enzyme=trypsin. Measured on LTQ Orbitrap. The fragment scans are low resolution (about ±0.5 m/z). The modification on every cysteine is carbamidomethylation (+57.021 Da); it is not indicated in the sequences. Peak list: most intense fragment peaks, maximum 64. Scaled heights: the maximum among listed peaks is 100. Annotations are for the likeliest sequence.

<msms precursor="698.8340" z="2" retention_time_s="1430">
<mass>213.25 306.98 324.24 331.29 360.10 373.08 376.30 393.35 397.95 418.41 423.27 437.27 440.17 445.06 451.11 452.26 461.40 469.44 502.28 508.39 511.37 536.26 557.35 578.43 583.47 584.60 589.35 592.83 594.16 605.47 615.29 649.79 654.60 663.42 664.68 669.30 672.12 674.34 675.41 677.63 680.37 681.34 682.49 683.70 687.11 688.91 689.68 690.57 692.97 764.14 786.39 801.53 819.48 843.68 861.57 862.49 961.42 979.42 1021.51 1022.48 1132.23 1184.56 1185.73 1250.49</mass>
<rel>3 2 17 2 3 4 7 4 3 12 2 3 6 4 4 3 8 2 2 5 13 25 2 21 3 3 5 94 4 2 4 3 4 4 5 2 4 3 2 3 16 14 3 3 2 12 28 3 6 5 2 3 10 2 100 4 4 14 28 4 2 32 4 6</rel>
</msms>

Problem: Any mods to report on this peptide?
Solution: No, none.

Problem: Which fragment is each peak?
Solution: y4 418.41; y5 +C 578.43; y8 +PSV 861.57; y9 +C 1021.51; y9^2 511.37; y10 +Y 1184.56; y10^2 592.83; b2 +IV 213.25; b3 +Y 376.30; b4 +C 536.26; b7 +PSV 819.48; b8 +C 979.42; b11 +PSS 1250.49; b5-18 615.29; b7-18 801.53; b8-18 961.42; a4 508.39; a5 605.47; p-18^2 689.68; y8+i 862.49; y9+i 1022.48; y10+i 1185.73

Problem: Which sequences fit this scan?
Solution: IVYCPSVCPSSK (confidence 0.99)